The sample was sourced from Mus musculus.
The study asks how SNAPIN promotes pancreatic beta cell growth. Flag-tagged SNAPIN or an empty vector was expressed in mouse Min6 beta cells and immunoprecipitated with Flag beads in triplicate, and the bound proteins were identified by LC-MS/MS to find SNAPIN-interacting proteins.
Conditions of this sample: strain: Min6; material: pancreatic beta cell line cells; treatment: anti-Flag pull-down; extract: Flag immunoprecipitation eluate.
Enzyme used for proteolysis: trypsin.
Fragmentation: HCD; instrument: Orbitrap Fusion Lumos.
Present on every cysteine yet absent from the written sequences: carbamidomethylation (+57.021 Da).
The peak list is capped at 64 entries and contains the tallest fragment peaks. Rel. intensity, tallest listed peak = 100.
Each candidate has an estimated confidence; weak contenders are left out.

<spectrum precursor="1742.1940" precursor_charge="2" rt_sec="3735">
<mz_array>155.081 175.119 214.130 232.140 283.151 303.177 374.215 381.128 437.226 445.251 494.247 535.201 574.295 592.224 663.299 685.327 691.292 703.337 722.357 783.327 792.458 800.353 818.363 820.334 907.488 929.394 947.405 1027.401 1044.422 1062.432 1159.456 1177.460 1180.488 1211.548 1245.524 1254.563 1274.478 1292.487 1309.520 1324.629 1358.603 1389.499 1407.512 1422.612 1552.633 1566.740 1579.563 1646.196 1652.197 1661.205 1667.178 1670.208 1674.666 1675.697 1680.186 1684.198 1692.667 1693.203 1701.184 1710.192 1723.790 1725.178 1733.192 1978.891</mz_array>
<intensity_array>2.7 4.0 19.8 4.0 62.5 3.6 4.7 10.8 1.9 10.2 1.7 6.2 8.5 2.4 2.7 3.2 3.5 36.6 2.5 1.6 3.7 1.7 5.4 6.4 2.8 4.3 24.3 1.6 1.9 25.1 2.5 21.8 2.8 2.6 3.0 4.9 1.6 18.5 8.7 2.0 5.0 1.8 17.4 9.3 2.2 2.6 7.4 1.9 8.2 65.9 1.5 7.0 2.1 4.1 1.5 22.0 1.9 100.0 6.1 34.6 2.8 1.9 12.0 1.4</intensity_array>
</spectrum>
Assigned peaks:
175.119 y1
232.140 y2
303.177 y3
374.215 y4
445.251 y5
574.295 y6
703.337 y7
818.363 y8
947.405 y9
1062.432 y10
1177.460 y11
1292.487 y12
1407.512 y13
1579.563 y15
214.130 b2
381.128 b3
535.201 b5
592.224 b6
691.292 b7
820.334 b8
1180.488 b11
1309.520 b12
1422.612 b13
685.327 y7-H2O
800.353 y8-H2O
929.394 y9-H2O
1044.422 y10-H2O
1159.456 y11-H2O
1274.478 y12-H2O
1389.499 y13-H2O
283.151 b3-H3PO4
437.226 b5-H3PO4
494.247 b6-H3PO4
722.357 b8-H3PO4
1211.548 b12-H3PO4
1245.524 b12-CH4SO
1324.629 b13-H3PO4
1358.603 b13-CH4SO
1978.891 b19-H3PO4
663.299 a7
1693.203 p-H3PO4^2
1710.192 p-CH4SO^2
1733.192 p-H2O^2
155.081 internal PG
Sequence: RGS[Phospho]PGGVEM[Oxidation]NVELPQQEGDDDDDEDEEAAAGR
Estimated confidence: confident, 98%
Also possible: n/a
Calculated monoisotopic mass: 3482.3689 Da
Intensity explained: 78%
Cleavages seen: 23 of 31
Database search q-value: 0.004
Source protein: BLOC-1-related complex subunit 6 (Borcs6, Q9D6W8)
Residues: 128-159
Protein's organism: Mus musculus
Neutral mass: 3482.373 Da
Residues whose order the peaks leave open: R1-G2, P4-G5, M9-V11, P14-E17, G18-D19